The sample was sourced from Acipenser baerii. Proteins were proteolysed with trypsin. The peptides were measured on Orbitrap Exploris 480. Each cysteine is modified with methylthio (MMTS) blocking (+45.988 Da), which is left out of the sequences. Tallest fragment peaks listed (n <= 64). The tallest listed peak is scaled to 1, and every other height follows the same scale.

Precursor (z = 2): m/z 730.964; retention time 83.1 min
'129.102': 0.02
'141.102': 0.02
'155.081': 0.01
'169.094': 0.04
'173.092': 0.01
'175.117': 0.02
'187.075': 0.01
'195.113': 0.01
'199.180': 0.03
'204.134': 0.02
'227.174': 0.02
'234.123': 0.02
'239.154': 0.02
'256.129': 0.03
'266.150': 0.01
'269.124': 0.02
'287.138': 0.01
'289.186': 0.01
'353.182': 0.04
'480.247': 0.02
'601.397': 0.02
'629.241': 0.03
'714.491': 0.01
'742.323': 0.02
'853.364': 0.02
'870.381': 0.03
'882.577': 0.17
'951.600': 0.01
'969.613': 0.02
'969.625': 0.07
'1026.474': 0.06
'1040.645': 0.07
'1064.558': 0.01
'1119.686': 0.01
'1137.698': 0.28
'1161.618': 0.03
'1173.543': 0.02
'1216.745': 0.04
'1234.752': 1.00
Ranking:
* ILPPASPALSLILR (confidence 99%)
Modified residues: none
Chemical formula: C69H121N17O17
Calculated mass: 1459.9126 Da
Explained intensity: 78%
Bond coverage: 8 of 13
Protein: Zona pellucida sperm-binding protein 4-like (Zp4, A0AAD8CQM3)
Peak labels:
- y_1, 175.117
- y_5, 601.397
- y_6, 714.491
- y_8, 882.577
- y_9, 969.613
- y_10, 1040.645
- y_11, 1137.698
- y_12, 1234.752
- b_2, 227.174
- y_9-H2O, 951.600
- y_11-H2O, 1119.686
- y_12-H2O, 1216.745
- a_2, 199.180
- int PP, 195.113
- int PAS, 256.129
- int PPA, 266.150
- int PPAS, 353.182
Probably mixed in: ATNFGVQLCFEGK, 2+, precursor 730.34. Ions: b_2 173.092, y_2 204.134, y_4 480.247, y_5 629.241, y_6 742.323, y_7 870.381, y_9 1026.474, y_10 1173.543